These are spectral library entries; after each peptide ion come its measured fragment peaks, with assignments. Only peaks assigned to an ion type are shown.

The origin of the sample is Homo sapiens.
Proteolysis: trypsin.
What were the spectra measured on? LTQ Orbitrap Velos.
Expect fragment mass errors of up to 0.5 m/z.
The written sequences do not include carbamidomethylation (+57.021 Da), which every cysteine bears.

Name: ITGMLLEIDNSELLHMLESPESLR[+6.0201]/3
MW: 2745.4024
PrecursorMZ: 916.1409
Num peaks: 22
403.2 5 b4
498.3 5 b5-H2O
516.3 9 b5
607.3 5 y5
611.3 5 b6-H2O
629.3 8 b6
694.4 10 y6
758.4 11 b7
823.6 14 y7
871.4 23 b8
938.6 42 y16^2
986.6 8 b9
995.0 66 y17^2
1050.6 14 y9-NH3 or y18-H2O^2
1059.6 84 y18^2
1067.5 9 y9
1070.6 8 b19^2
1116.1 100 y19^2
1172.7 42 y20^2
1204.6 7 y10
1266.7 37 y22^2
1316.8 5 b12
Chance of being right: 99%